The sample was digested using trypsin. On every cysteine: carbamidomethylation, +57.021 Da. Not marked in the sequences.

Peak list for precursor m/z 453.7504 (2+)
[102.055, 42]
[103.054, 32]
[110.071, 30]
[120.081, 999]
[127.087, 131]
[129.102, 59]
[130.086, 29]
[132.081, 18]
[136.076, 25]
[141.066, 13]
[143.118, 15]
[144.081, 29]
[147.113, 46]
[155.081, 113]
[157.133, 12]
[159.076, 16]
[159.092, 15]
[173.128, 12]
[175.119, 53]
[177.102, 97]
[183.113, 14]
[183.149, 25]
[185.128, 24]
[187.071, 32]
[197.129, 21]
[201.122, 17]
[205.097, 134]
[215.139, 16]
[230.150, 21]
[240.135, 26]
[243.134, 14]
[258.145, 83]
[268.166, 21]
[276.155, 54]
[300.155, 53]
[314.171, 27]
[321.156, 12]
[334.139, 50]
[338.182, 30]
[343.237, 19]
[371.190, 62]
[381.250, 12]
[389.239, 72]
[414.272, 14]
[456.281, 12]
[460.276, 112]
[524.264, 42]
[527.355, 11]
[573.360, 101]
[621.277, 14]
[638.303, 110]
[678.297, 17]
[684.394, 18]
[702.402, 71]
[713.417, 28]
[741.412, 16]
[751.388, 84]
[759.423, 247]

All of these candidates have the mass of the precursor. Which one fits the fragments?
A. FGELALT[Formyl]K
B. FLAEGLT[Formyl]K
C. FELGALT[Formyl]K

Answer: A
The number of matched b and y ions is 9 for A, 4 for B and 5 for C.

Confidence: fairly high
Labelled peaks: 147.11 [y1] | 276.16 [y2] | 389.24 [y3] | 460.28 [y4] | 573.36 [y5] | 702.40 [y6] | 759.42 [y7] | 205.10 [b2] | 334.14 [b3] | 129.10 [y1-H2O] | 130.09 [y1-NH3] | 258.15 [y2-H2O] | 684.39 [y6-H2O] | 741.41 [y7-H2O] | 177.10 [a2] | 157.13 [LA-CO internal] | 159.08 [GE-CO internal] | 185.13 [LA internal] | 187.07 [GE internal] | 215.14 [EL-CO internal] | 243.13 [EL internal] | 300.16 [GEL internal] | 314.17 [ELA internal] | 371.19 [GELA internal] | 102.06 [imm(E)] | 120.08 [imm(F)]